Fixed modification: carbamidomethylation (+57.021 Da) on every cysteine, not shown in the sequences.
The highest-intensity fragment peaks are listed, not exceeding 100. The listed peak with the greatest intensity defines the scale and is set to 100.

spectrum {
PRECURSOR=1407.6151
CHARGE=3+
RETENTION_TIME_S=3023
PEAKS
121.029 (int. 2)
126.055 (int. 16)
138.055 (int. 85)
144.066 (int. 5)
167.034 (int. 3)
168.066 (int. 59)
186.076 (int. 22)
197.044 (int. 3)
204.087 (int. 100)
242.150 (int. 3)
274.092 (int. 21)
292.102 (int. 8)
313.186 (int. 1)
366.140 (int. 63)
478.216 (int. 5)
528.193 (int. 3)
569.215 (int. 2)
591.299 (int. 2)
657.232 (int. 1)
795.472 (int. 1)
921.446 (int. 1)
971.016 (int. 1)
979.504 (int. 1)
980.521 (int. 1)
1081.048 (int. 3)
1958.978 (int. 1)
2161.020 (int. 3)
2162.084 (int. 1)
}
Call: no confident match
Measured neutral mass: 4219.823 Da

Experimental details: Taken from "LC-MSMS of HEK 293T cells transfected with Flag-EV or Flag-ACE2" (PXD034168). Biological source: Homo sapiens. The sample: strain: HEK293T; material: cell lysate; genotype: Flag-ACE2 overexpression; treatment: bait: Flag-ACE2; extract: anti-FLAG M2 immunoprecipitation, whole gel lane. The peptides come from proteins digested with trypsin. Mass spectrometer: Q Exactive HF. Fragmentation method: HCD.